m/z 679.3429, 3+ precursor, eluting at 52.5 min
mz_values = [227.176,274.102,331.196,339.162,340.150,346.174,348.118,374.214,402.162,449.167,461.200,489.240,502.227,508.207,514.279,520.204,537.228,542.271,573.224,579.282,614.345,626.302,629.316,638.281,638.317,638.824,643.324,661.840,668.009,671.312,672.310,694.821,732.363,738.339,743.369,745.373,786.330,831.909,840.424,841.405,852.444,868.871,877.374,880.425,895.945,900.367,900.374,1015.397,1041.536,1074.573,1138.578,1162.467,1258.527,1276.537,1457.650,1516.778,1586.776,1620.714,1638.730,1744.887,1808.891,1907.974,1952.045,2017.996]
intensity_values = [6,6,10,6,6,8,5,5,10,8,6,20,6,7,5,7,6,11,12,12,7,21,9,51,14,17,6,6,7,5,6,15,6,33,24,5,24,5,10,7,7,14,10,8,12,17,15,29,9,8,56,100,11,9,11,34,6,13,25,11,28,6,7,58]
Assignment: QVEYLQHPSLYVM(+15.99)TPSK
Confidence: 0.99
Theoretical neutral mass: 2035.0085 Da
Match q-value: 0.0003
Order not fixed by the main ion series: L5-Q6, S9-L10, Y11-V12, M13-T14, P15-K17
Annotation: 331.196 is y3; 579.282 is y5; 841.405 is y7; 1041.536 is y9; 1138.578 is y10; 638.317 is y11++; 1516.778 is y13; 840.424 is y14++; 1808.891 is y15; 1907.974 is y16; 614.345 is y6-CH4SO; 1074.573 is y10-CH4SO; 629.316 is y11-H2O++; 831.909 is y14-NH3++; 1744.887 is y15-CH4SO; 895.945 is y15-H2O++; 339.162 is b3-H2O; 340.150 is b3-NH3; 502.227 is b4-H2O; 743.369 is b6-H2O; 880.425 is b7-H2O; 489.240 is b8-H2O++; 1586.776 is b13-H2O; 542.271 is internal YLQH; 638.824 is y11++ isotope

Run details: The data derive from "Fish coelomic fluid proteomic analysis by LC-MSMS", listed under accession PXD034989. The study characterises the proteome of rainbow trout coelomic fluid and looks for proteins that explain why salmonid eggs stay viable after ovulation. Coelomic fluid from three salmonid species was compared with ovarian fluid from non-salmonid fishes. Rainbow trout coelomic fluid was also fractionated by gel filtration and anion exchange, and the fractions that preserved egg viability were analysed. Digest: trypsin. Tandem mass spectra were obtained on timsTOF Pro.